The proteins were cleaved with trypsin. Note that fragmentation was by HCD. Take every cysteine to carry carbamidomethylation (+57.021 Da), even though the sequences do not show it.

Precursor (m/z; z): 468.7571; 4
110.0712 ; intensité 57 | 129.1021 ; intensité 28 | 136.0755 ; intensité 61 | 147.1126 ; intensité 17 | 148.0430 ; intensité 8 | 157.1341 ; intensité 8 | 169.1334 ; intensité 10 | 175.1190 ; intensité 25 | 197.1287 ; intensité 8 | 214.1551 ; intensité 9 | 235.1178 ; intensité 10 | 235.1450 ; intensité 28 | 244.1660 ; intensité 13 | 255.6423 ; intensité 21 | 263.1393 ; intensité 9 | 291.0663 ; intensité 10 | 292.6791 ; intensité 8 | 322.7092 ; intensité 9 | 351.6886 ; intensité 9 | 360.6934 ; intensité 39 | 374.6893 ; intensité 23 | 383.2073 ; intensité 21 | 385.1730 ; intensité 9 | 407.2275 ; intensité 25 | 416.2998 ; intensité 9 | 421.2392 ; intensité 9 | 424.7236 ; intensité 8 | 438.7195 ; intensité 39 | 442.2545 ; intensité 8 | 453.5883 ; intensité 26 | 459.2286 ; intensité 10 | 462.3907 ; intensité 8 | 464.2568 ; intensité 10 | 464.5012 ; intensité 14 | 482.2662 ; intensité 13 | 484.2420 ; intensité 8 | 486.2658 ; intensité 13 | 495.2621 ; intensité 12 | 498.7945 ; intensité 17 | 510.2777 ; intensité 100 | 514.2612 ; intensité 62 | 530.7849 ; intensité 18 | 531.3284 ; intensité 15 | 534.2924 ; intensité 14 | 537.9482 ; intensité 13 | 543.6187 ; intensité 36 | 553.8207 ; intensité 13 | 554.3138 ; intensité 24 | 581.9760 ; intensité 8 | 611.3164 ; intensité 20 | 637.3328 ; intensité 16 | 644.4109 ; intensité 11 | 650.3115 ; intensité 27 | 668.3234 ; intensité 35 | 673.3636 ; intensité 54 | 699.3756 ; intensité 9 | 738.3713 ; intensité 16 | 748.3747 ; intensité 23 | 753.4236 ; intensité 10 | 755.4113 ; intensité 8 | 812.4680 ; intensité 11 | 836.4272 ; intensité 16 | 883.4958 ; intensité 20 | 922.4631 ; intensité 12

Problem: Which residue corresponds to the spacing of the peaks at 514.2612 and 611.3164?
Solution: Gap: 97.0552 | Match: proline (P) | Residue mass: 97.0528

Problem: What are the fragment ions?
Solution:
147.1126: y1
244.1660: y2
292.6791: y5^2
699.3756: y6
812.4680: y7
883.4958: y8
442.2545: y8^2
498.7945: y9^2
421.2392: y11^3
453.5883: y12^3
514.2612: b4
611.3164: b5
748.3747: b6
374.6893: b6^2
438.7195: b7^2
495.2621: b8^2
530.7849: b9^2
482.2662: b12^3
543.6187: b14^3
129.1021: y1-18
553.8207: y10-18^2
554.3138: y10-17^2
486.2658: a4
464.2568: prec-18^4
464.5012: prec-17^4
235.1178: internal PH
110.0712: imm. H

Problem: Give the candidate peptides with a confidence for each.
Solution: ERVEPHQLAIDRPSPK (0.99)
Probably co-isolated: VPSEAPSPMPTHR, 3+, precursor 469.23. Ions: y1 175.1190, b2 197.1287, b5 484.2420, y4 510.2777, b7 668.3234, y6 738.3713